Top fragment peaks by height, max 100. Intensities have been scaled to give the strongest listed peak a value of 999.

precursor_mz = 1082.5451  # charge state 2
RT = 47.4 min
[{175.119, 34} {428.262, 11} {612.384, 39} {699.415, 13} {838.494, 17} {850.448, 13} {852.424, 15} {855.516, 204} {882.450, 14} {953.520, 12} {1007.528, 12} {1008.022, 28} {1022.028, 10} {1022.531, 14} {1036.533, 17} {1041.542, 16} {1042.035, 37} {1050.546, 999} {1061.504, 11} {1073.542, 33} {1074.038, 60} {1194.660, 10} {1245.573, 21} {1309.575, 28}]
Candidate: AISEM[Oxidation]QNYQIDSRPIQVR, probability 60%
Measured neutral mass: 2163.076 Da
Ion assignments: y1 (175.119), y5 (612.384), y7-NH3 (838.494), y14-CH4SO^2 (850.448), y7 (855.516), y14^2 (882.450), y8-NH3 (953.520), precursor-CH4SO^2 (1050.546), precursor-H2O^2 (1073.542), precursor-NH3^2 (1074.038), y10-NH3 (1194.660), b11-CH4SO (1245.573), b11 (1309.575)

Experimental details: The sample is from Ectocarpus siliculosus. Recorded for this sample: strain: Ec32; material: histones from isolated nuclei; extract: acid-extracted histones, SDS-PAGE gel band, protease digest. Digested with trypsin. The mass spectrometer used was Q Exactive HF-X, with HCD as the fragmentation method.